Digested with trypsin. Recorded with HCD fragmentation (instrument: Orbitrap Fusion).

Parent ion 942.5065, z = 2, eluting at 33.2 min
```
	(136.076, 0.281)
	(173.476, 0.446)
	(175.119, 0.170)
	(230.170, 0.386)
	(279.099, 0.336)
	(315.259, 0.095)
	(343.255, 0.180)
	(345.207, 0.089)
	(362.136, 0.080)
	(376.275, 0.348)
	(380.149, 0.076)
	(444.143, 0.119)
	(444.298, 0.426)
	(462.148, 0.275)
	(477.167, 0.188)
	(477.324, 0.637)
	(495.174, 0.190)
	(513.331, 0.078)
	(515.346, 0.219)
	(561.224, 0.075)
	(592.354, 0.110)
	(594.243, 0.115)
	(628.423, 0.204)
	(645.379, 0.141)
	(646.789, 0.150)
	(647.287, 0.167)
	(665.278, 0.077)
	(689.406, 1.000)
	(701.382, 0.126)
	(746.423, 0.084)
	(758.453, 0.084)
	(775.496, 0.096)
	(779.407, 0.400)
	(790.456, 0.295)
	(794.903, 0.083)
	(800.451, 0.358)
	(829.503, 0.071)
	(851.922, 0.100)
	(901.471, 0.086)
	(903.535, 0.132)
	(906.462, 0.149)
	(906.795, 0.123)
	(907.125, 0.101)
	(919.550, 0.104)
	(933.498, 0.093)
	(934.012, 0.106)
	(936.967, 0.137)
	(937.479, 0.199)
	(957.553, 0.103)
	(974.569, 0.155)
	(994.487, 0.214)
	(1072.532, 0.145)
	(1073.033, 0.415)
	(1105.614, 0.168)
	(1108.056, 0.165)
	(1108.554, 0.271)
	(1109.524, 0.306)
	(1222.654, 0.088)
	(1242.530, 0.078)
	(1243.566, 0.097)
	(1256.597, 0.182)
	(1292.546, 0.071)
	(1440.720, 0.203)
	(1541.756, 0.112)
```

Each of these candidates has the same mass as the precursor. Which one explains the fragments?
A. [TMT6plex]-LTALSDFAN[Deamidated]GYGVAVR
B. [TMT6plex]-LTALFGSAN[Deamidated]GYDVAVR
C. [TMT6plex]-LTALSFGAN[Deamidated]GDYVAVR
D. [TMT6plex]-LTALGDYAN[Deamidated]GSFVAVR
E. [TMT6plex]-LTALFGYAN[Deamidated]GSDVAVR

B, i.e. [TMT6plex]-LTALFGSAN[Deamidated]GYDVAVR.

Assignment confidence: 99%
Peak assignments:
b2+ 444.298
y7+ 779.407
tag ion 230.170
y11+ 1109.524
Y immonium 136.076
b3+ 515.346
b4+ 628.423
b12+ 1440.720
y12+ 1256.597
b1+ 343.255
y1+ 175.119
b9+ 1105.614
y15+ 1541.756
b7+ 919.550
b5+ 775.496
a1+ 315.259
precursor-H2O++ 933.498